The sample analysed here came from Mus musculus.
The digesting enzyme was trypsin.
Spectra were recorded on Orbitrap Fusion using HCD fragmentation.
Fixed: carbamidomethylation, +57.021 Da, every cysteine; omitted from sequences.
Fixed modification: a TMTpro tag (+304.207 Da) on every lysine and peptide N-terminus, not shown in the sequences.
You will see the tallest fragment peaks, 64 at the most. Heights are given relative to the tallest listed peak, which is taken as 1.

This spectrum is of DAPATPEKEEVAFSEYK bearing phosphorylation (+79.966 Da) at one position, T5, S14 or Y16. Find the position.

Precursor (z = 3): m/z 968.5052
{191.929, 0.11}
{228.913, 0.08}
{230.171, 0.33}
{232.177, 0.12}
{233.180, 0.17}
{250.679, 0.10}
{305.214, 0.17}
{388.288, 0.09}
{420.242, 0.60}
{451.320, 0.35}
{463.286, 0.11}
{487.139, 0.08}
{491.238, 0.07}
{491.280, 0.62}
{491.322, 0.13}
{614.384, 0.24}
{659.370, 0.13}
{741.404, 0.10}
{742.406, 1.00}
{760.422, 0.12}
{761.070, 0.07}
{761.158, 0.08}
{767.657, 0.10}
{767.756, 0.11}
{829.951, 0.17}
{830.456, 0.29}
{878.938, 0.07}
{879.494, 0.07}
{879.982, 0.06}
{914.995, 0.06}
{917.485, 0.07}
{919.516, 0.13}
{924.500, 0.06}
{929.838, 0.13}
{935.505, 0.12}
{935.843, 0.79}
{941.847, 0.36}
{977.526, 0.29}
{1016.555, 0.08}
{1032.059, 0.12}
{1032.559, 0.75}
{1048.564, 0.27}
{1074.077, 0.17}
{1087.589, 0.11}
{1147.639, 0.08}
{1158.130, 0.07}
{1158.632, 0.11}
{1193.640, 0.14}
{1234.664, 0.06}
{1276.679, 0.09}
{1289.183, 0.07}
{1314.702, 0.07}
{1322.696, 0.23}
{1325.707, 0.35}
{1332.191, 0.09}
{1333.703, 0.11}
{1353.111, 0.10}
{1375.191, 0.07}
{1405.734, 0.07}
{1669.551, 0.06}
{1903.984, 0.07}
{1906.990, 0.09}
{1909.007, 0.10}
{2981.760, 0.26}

The fragment evidence, y5 at 977.526, y12(2+) at 1032.559 and y6 at 1048.564, agrees with T5 but not with S14. Putting the modification on T5 matches y2 at 614.384, y5 at 977.526 and y6 at 1048.564; putting it on Y16 does not. The peptide is DAPAT[Phospho]PEKEEVAFSEYK; the site is T5.

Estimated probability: 99%
Fragment assignments: {"451.320": "y1", "614.384": "y2", "830.456": "y4", "977.526": "y5", "1048.564": "y6", "1147.639": "y7", "1276.679": "y8", "919.516": "y10(2+)", "1032.559": "y12(2+)", "420.242": "b1", "491.280": "b2", "659.370": "b4", "878.938": "b10(2+)", "1074.077": "y13-98(2+)", "1158.130": "y15-98(2+)", "1193.640": "y16-98(2+)", "742.406": "b5-98", "829.951": "b10-98(2+)", "914.995": "b12-98(2+)", "1032.059": "b14-98(2+)", "463.286": "a2", "935.843": "precursor-98(3+)", "917.485": "internal PEKEE", "1016.555": "internal PEKEEV", "305.214": "intact tag", "1158.632": "y15-98(2+) isotope"}